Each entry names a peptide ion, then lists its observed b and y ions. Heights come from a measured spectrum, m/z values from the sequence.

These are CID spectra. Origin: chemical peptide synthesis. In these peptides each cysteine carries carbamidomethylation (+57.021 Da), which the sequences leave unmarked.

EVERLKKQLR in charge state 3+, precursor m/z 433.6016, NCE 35
-----
- 175.119, 23% "y1"
- 229.118, 5% "b2"
- 272.682, 51% "y4(2+)"
- 288.203, 14% "y2"
- 314.177, 1% "b5(2+)"
- 336.729, 9% "y5(2+)"
- 358.161, 6% "b3"
- 378.224, 4% "b6(2+)"
- 393.271, 7% "y6(2+)"
- 416.262, 100% "y3"
- 442.272, 4% "b7(2+)"
- 471.322, 37% "y7(2+)"
- 506.301, 7% "b8(2+)"
- 514.262, 5% "b4"
- 535.843, 74% "y8(2+)"
- 544.357, 82% "y4"
- 562.843, 16% "b9(2+)"
- 585.378, 16% "y9(2+)"
- 627.346, 5% "b5"
- 672.452, 4% "y5"
- 755.441, 18% "b6"
- 785.536, 1% "y6"
- 883.536, 1% "b7"
-----

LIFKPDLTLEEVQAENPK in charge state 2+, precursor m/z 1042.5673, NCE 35
-----
- 358.208, 3% "y3"
- 374.244, 4% "b3"
- 487.251, 2% "y4"
- 502.339, 2% "b4"
- 521.321, 1% "b9(2+)"
- 522.254, 1% "y9(2+)"
- 558.288, 4% "y5"
- 599.392, 1% "b5"
- 629.320, 1% "y11(2+)"
- 650.363, 1% "b11(2+)"
- 686.347, 5% "y6"
- 714.419, 6% "b6"
- 743.375, 1% "y13(2+)"
- 763.927, 1% "b13(2+)"
- 785.415, 8% "y7"
- 791.902, 6% "y14(2+)"
- 799.445, 2% "b14(2+)"
- 827.503, 6% "b7"
- 855.949, 11% "y15(2+)"
- 863.967, 1% "b15(2+)"
- 914.458, 9% "y8"
- 920.988, 2% "b16(2+)"
- 928.550, 4% "b8"
- 929.483, 27% "y16(2+)"
- 969.515, 1% "b17(2+)"
- 986.025, 2% "y17(2+)"
- 1043.500, 1% "y9"
- 1156.584, 10% "y10"
- 1170.677, 4% "b10"
- 1257.632, 14% "y11"
- 1299.719, 4% "b11"
- 1370.716, 12% "y12"
- 1398.788, 5% "b12"
- 1485.743, 3% "y13"
- 1526.846, 3% "b13"
- 1582.796, 100% "y14"
- 1597.884, 1% "b14"
- 1710.891, 1% "y15"
- 1726.926, 3% "b15"
- 1840.969, 6% "b16"
- 1857.959, 1% "y16"
- 1938.022, 1% "b17"
- 1971.043, 1% "y17"
-----

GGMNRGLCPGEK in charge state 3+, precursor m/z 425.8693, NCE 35
-----
- 115.050, 1% "b2"
- 147.113, 2% "y1"
- 167.092, 1% "y3(2+)"
- 215.618, 11% "y4(2+)"
- 246.091, 4% "b3"
- 258.621, 7% "b5(2+)"
- 276.155, 3% "y2"
- 287.132, 3% "b6(2+)"
- 295.634, 17% "y5(2+)"
- 333.177, 8% "y3"
- 343.674, 27% "b7(2+)"
- 352.176, 16% "y6(2+)"
- 360.134, 2% "b4"
- 430.230, 25% "y4"
- 458.737, 11% "y8(2+)"
- 472.215, 2% "b9(2+)"
- 500.726, 2% "b10(2+)"
- 515.759, 60% "y9(2+)"
- 516.235, 67% "b5"
- 565.247, 7% "b11(2+)"
- 573.256, 7% "b6"
- 581.279, 100% "y10(2+)"
- 590.260, 50% "y5"
- 609.790, 27% "y11(2+)"
- 686.340, 10% "b7"
- 703.344, 1% "y6"
- 760.366, 3% "y7"
- 846.371, 3% "b8"
- 943.424, 1% "b9"
- 1000.445, 1% "b10"
-----

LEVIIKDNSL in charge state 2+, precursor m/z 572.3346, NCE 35
-----
- 219.134, 4% "y2"
- 243.134, 78% "b2"
- 288.653, 1% "y5(2+)"
- 333.177, 1% "y3"
- 342.202, 58% "b3"
- 345.195, 1% "y6(2+)"
- 401.737, 1% "y7(2+)"
- 406.250, 1% "b7(2+)"
- 448.204, 4% "y4"
- 451.271, 15% "y8(2+)"
- 455.286, 50% "b4"
- 463.271, 2% "b8(2+)"
- 506.787, 30% "b9(2+)"
- 515.793, 4% "y9(2+)"
- 568.370, 1% "b5"
- 576.299, 24% "y5"
- 689.383, 88% "y6"
- 696.465, 3% "b6"
- 802.467, 78% "y7"
- 811.492, 3% "b7"
- 901.535, 100% "y8"
- 925.535, 8% "b8"
- 1012.567, 9% "b9"
- 1030.578, 3% "y9"
-----

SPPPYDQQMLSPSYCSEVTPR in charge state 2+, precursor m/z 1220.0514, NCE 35
-----
- 373.219, 3% "y3"
- 472.288, 4% "y4"
- 542.261, 1% "b5"
- 598.274, 1% "y10(2+)"
- 601.330, 4% "y5"
- 657.288, 9% "b6"
- 688.362, 4% "y6"
- 698.332, 2% "y12(2+)"
- 763.853, 1% "y13(2+)"
- 785.346, 2% "b7"
- 848.393, 11% "y7"
- 891.911, 1% "y15(2+)"
- 913.405, 4% "b8"
- 949.425, 1% "y16(2+)"
- 1011.456, 6% "y8"
- 1030.956, 1% "y17(2+)"
- 1044.446, 9% "b9"
- 1079.483, 2% "y18(2+)"
- 1098.488, 5% "y9"
- 1157.530, 23% "b10"
- 1195.541, 100% "y10"
- 1244.562, 13% "b11"
- 1282.573, 73% "y11"
- 1341.614, 1% "b12"
- 1395.657, 25% "y12"
- 1428.646, 2% "b13"
- 1526.698, 22% "y13"
- 1591.710, 4% "b14"
- 1654.756, 8% "y14"
- 1751.740, 2% "b15"
- 1782.815, 17% "y15"
- 1838.772, 1% "b16"
- 1897.842, 4% "y16"
- 1967.815, 1% "b17"
-----

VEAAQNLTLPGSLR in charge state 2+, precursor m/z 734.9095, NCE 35
-----
- 229.118, 2% "b2"
- 288.203, 1% "y2"
- 300.155, 3% "b3"
- 371.193, 5% "b4"
- 372.224, 1% "y7(2+)"
- 375.235, 1% "y3"
- 432.257, 2% "y4"
- 499.251, 4% "b5"
- 529.309, 100% "y5"
- 549.817, 2% "y10(2+)"
- 585.336, 3% "y11(2+)"
- 613.294, 6% "b6"
- 620.854, 7% "y12(2+)"
- 642.393, 23% "y6"
- 685.375, 5% "y13(2+)"
- 726.378, 45% "b7"
- 743.441, 29% "y7"
- 827.426, 8% "b8"
- 856.525, 11% "y8"
- 940.510, 35% "b9"
- 970.568, 18% "y9"
- 1037.563, 2% "b10"
- 1094.584, 2% "b11"
- 1098.627, 7% "y10"
- 1169.664, 4% "y11"
- 1181.616, 1% "b12"
- 1240.701, 2% "y12"
- 1294.700, 17% "b13"
- 1369.743, 1% "y13"
-----

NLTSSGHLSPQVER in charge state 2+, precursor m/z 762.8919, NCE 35
-----
- 228.134, 1% "b2"
- 304.162, 5% "y2"
- 329.182, 3% "b3"
- 349.167, 2% "b7(2+)"
- 403.230, 4% "y3"
- 416.214, 2% "b4"
- 449.225, 2% "b9(2+)"
- 483.262, 7% "y8(2+)"
- 503.246, 3% "b5"
- 511.773, 1% "y9(2+)"
- 531.289, 2% "y4"
- 555.289, 10% "y10(2+)"
- 560.267, 5% "b6"
- 598.805, 19% "y11(2+)"
- 611.315, 6% "b12(2+)"
- 628.341, 74% "y5"
- 649.328, 60% "y12(2+)"
- 675.836, 2% "b13(2+)"
- 697.326, 25% "b7"
- 705.870, 17% "y13(2+)"
- 715.373, 100% "y6"
- 810.410, 36% "b8"
- 828.457, 38% "y7"
- 897.442, 40% "b9"
- 965.516, 24% "y8"
- 994.495, 2% "b10"
- 1022.538, 25% "y9"
- 1109.570, 18% "y10"
- 1122.554, 4% "b11"
- 1196.602, 22% "y11"
- 1221.622, 5% "b12"
- 1297.650, 15% "y12"
- 1350.665, 10% "b13"
-----